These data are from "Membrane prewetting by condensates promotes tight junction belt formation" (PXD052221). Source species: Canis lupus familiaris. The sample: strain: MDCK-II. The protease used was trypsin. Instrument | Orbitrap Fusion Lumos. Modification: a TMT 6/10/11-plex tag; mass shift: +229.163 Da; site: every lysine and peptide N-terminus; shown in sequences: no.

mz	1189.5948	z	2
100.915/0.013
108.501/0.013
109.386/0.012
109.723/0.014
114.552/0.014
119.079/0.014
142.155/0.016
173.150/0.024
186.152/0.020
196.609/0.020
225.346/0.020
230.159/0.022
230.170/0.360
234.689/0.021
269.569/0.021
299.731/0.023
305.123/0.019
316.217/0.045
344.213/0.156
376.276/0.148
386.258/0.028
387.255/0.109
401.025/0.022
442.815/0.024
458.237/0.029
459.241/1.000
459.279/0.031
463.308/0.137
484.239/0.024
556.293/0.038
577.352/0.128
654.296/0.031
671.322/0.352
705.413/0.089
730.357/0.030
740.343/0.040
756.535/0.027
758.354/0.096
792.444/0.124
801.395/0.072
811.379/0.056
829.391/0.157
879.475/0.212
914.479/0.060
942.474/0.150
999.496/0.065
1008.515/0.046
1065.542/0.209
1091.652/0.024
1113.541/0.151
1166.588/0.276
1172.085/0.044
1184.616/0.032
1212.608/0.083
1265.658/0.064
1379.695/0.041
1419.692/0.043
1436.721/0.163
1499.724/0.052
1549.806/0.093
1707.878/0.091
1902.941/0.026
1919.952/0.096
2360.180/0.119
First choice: NDPDSALGNVTGESSQNSK
Match probability: 99%
Other candidates: none
Modifications: only the fixed ones; Chemical formula: C91[13C]8H162N26[15N]2O39; Mass error: -0.5 ppm; Bonds covered: 18 of 18; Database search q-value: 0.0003; Measured neutral mass: 2377.175 Da
Peak labels: 230.170 (tag ion); 316.217 (a1); 344.213 (b1); 376.276 (y1); 459.241 (b2); 463.308 (y2); 484.239 (int(PDSAL)); 556.293 (b3); 577.352 (y3); 654.296 (b4-NH3); 671.322 (b4); 705.413 (y4); 730.357 (a5); 740.343 (b5-H2O); 758.354 (b5); 792.444 (y5); 801.395 (a6); 811.379 (b6-H2O); 829.391 (b6); 879.475 (y6); 914.479 (a7); 942.474 (b7); 999.496 (b8); 1008.515 (y7); 1065.542 (y8); 1113.541 (b9); 1166.588 (y9); 1184.616 (a10); 1212.608 (b10); 1265.658 (y10); 1379.695 (y11); 1419.692 (y12-NH3); 1436.721 (y12); 1499.724 (b13); 1549.806 (y13); 1707.878 (y15); 1902.941 (y17-NH3); 1919.952 (y17)